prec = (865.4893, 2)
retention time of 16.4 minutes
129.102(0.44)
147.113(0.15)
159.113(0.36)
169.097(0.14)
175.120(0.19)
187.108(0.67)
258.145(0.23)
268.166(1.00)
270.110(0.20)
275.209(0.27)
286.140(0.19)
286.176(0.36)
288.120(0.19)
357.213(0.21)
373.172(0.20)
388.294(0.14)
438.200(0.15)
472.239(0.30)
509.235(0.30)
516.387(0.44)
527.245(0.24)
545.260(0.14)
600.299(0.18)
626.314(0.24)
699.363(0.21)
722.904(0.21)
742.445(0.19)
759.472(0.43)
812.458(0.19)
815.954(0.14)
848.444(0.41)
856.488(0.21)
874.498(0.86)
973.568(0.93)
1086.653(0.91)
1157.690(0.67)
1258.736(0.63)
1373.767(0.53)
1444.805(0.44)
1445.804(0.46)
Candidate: VSVADTALVDQDKLKK
P(correct): 99%
Also possible: none found
Modifications: none | Mass error: +1.1 ppm | Intensity explained: 85% | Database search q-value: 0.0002 | From protein: PTS system glucose-specific EIICB component (VC_2013, Q9KQI5) | Protein's organism: Vibrio cholerae
Ion assignments: 129.102 y(1)-H2O | 147.113 y(1) | 159.113 a(2) | 169.097 b(2)-H2O | 187.108 b(2) | 258.145 internal SVA | 268.166 b(3)-H2O | 270.110 internal ADT-H2O | 275.209 y(2) | 286.140 internal VAD | 286.176 b(3) | 288.120 internal ADT | 357.213 b(4) | 373.172 internal SVAD | 388.294 y(3) | 472.239 b(5) | 516.387 y(4) | 626.314 b(7)-H2O | 722.904 y(13)(2+) | 742.445 y(6)-NH3 | 759.472 y(6) | 815.954 y(15)(2+) | 874.498 y(7) | 973.568 y(8) | 1086.653 y(9) | 1157.690 y(10) | 1258.736 y(11) | 1373.767 y(12) | 1444.805 y(13) | 1445.804 y(13) isotope

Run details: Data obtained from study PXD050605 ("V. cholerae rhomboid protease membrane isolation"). Sample organism: Vibrio cholerae O1 biovar El Tor str. N16961. Sample details: strain: N16961; material: membrane fraction; fraction: gel band 10. Cleavage enzyme: trypsin. These spectra were measured on Orbitrap Fusion Lumos.